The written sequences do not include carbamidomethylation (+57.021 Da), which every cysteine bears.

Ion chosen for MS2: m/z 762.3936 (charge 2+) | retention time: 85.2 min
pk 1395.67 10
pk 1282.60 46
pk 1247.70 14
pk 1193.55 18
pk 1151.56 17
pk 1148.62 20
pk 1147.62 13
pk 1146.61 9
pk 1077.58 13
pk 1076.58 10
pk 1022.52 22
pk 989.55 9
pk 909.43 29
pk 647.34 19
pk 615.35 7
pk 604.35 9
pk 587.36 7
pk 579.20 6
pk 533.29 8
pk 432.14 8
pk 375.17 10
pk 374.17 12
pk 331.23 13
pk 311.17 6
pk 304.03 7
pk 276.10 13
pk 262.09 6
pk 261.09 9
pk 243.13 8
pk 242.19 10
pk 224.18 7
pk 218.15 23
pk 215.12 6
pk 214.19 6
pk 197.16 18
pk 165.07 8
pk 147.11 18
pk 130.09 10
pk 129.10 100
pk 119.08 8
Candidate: KIMELFDNSDIAK (prob. 99%)
Formula: C67H110N16O22S | Error: +1.7 ppm | Intensity explained: 69% | Bonds covered: 10 of 12 | Neutral mass: 1522.773 Da | Order not shown by the fragments: F6-D7, S9-D10
Ion assignments:
| m/z | ion |
|---|---|
| 129.10 | y1-H2O |
| 130.09 | y1-NH3 |
| 147.11 | y1 |
| 214.19 | a2 |
| 218.15 | y2 |
| 224.18 | b2-H2O |
| 242.19 | b2 |
| 243.13 | int EL |
| 261.09 | int ME |
| 331.23 | y3 |
| 374.17 | int IME |
| 432.14 | int DNSD |
| 533.29 | y5 |
| 587.36 | a5 |
| 615.35 | b5 |
| 647.34 | y6 |
| 909.43 | y8 |
| 1022.52 | y9 |
| 1151.56 | y10 |
| 1193.55 | b10 |
| 1282.60 | y11 |
| 1395.67 | y12 |

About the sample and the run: The sample derives from Helicobacter cinaedi CCUG 18818 = ATCC BAA-847. Sample details: strain: ATCC BAA-847. The protease used was trypsin. The instrument used was Q Exactive HF.